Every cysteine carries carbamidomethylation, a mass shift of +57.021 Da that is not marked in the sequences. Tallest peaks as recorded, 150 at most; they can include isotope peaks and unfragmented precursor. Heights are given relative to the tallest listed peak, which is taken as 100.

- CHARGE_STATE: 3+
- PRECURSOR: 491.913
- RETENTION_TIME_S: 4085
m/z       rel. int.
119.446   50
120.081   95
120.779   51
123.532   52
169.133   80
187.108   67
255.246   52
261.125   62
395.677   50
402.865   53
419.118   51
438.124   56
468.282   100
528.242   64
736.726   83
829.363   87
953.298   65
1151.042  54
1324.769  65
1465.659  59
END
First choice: M(+15.99)IALSIDSVEDHK (prob. 0.90)
Molecular formula: C62H104N16O23S
Theoretical neutral mass: 1472.7181 Da
Organism: Sparus aurata
Measured neutral mass: 1472.717 Da
Residues the ladder does not order: M1-I2, A3-I6, D7-V9, E10-K13
Matched peaks:
mz,ion
261.125,b2+
468.282,b5-CH4SO+
528.242,y4+
829.363,y7+

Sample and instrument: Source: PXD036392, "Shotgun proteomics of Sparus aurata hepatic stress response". Sample origin: Sparus aurata. The sample: material: liver; trial: overcrowding; time: 54 days. The digesting enzyme was trypsin. Run on Q Exactive.